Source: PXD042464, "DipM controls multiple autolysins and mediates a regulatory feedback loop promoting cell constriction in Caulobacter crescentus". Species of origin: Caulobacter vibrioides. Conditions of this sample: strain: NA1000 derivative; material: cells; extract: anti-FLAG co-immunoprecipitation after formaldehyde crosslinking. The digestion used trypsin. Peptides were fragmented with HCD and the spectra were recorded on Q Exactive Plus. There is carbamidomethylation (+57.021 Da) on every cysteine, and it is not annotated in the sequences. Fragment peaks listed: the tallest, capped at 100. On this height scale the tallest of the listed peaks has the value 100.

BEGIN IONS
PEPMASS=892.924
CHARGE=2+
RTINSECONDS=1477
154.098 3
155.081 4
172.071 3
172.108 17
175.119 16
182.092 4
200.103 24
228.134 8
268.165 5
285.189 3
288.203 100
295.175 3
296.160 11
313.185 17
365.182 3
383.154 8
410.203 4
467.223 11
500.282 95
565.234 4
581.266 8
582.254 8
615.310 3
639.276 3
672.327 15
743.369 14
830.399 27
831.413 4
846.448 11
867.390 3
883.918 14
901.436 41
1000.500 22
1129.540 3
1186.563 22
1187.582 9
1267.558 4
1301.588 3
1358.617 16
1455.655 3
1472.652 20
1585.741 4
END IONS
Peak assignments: [(175.119, "y1 +R"), (288.203, "y2 +I"), (500.282, "y4 +PD"), (615.310, "y5 +D"), (672.327, "y6 +G"), (743.369, "y7 +A"), (830.399, "y8 +S"), (901.436, "y9 +A"), (1000.500, "y10 +V"), (1129.540, "y11 +E"), (1186.563, "y12 +G"), (1301.588, "y13 +D"), (1358.617, "y14 +G"), (1472.652, "y15 +N"), (1585.741, "y16 +L"), (200.103, "b2 +QA"), (313.185, "b3 +L"), (1455.655, "y15-17"), (182.092, "b2-18"), (295.175, "b3-18"), (296.160, "b3-17"), (410.203, "b4-17"), (467.223, "b5-17"), (581.266, "b6-18"), (582.254, "b6-17"), (639.276, "b7-17"), (867.390, "b9-17"), (1267.558, "b14-18"), (172.108, "a2"), (285.189, "a3"), (883.918, "precursor-18^2"), (172.071, "internal NG"), (228.134, "internal LN")]
Best match: QALNGDGEVASAGDPDIR (very high, 99%)
Elemental formula: C72H117N23O30; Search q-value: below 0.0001; From protein: Sialic acid-specific 9-O-acetylesterase (CCNA_00840, A0A0H3C4Q6); Taxon: Caulobacter vibrioides; Order taken from the database: Q1-A2, P15-D16